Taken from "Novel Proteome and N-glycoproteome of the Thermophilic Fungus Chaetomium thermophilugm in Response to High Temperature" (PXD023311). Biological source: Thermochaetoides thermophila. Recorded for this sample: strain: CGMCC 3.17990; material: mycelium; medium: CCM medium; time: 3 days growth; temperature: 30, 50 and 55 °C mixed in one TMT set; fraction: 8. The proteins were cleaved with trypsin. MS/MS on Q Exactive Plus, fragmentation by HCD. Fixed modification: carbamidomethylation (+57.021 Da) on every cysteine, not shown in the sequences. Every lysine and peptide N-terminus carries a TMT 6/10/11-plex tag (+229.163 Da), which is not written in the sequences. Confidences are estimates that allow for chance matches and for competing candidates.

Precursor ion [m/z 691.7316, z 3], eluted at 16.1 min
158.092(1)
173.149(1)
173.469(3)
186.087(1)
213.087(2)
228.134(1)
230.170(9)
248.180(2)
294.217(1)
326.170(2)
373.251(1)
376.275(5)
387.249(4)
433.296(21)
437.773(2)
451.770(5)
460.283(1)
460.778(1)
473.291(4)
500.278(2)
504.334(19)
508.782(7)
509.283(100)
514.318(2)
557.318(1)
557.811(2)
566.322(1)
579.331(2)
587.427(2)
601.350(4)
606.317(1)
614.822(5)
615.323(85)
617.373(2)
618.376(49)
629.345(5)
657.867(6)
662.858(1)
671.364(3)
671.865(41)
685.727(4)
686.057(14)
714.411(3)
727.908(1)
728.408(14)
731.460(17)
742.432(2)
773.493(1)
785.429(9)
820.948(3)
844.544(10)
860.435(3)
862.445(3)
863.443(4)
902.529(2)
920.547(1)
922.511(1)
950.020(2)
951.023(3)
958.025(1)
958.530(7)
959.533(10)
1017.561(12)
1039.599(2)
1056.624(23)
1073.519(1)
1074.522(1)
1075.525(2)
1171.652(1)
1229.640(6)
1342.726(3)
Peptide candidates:
* KGEEDPDLINAGK (prob. 0.99)
Elemental formula: C82[13C]12H156N19[15N]3O29 | Matched intensity: 83% | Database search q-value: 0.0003 | Organism: Chaetomium thermophilum | Order not fixed by the main ion series: G2-E3
Annotated peaks:
376.275: y1+
433.296: y2+
504.334: y3+
618.376: y4+
731.460: y5+
844.544: y6+
1056.624: y8+
1171.652: y9+
587.427: b1+
294.217: b1++
773.493: b3+
387.249: b3++
902.529: b4+
451.770: b4++
1017.561: b5+
509.283: b5++
557.811: b6++
1229.640: b7+
615.323: b7++
1342.726: b8+
671.865: b8++
728.408: b9++
785.429: b10++
820.948: b11++
601.350: y4-NH3+
1039.599: y8-NH3+
500.278: b5-H2O++
606.317: b7-H2O++
662.858: b8-H2O++
685.727: p-H2O+++
686.057: p-NH3+++
158.092: NA-CO internal
186.087: NA internal
213.087: DP internal
228.134: IN internal
326.170: PDL internal
230.170: cleaved tag